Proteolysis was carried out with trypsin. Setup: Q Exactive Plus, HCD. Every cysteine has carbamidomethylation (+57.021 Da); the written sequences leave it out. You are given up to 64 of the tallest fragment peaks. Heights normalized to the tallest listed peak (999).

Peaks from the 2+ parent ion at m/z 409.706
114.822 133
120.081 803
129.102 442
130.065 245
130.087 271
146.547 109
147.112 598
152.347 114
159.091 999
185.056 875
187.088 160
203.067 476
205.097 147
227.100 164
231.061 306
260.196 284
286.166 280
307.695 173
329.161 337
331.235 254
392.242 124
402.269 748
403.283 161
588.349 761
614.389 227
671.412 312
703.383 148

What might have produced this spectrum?
- DDWAALK [99%]

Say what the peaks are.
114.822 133 ?
120.081 803 ?
129.102 442 y1-H2O
130.065 245 ?
130.087 271 y1-NH3
146.547 109 ?
147.112 598 y1
152.347 114 ?
159.091 999 W immonium
185.056 875 ?
187.088 160 ?
203.067 476 a2
205.097 147 ?
227.100 164 ?
231.061 306 b2
260.196 284 y2
286.166 280 y5-NH3^2
307.695 173 ?
329.161 337 int. WAA
331.235 254 y3
392.242 124 ?
402.269 748 y4
403.283 161 ?
588.349 761 y5
614.389 227 ?
671.412 312 ?
703.383 148 y6

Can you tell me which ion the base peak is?
The peak at m/z 159.091 comes from W immonium, that is, the immonium ion of tryptophan.